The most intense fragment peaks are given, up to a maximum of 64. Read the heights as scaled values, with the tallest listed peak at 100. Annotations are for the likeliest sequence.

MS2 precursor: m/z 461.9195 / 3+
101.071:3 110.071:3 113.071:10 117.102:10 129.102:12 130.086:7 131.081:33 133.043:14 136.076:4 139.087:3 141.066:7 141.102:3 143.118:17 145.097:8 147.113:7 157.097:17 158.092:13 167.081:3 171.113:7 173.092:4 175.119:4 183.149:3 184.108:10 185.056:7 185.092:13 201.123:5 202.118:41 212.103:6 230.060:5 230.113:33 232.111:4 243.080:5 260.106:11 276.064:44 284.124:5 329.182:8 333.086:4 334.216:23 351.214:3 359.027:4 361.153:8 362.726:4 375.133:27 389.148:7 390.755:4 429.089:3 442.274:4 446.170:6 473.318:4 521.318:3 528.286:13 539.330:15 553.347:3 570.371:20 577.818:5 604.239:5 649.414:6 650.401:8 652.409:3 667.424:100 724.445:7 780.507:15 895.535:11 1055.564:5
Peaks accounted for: y1 (147.113), y4 (473.318), y5 (570.371), y6 (667.424), y6(2+) (334.216), y7 (780.507), y7(2+) (390.755), y8 (895.535), y9 (1055.564), y9(2+) (528.286), y10(2+) (577.818), b2 (230.113), b3 (329.182), b5 (604.239), y1-H2O (129.102), y1-NH3 (130.086), y5-NH3 (553.347), y6-NH3 (650.401), b2-H2O (212.103), a1 (131.081), a2 (202.118), internal AV-CO (143.118), internal AV (171.113), internal VC[Carbamidomethyl]-CO (232.111), internal VC[Carbamidomethyl] (260.106), internal C[Carbamidomethyl]D (276.064), internal PPR (351.214), internal VC[Carbamidomethyl]D (375.133), internal C[Carbamidomethyl]DI (389.148), internal AVC[Carbamidomethyl]D (446.170), internal PPRGL (521.318), imm(C(cam)) (133.043)
Peptide call: [Carbamidomethyl]-TAVC[Carbamidomethyl]DIPPRGLK - likely
Precursor neutral mass: 1382.737 Da

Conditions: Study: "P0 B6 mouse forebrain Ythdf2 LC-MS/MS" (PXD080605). The material is from Mus musculus. Experimental condition: strain: C57BL/6; material: forebrain; time: postnatal day 0; genotype: wild type; treatment: Ythdf2 antibody pull-down; extract: co-immunoprecipitation, in-gel digest. Enzymatic digestion was performed using trypsin. MS2 spectra: HCD, acquired on Q Exactive Plus.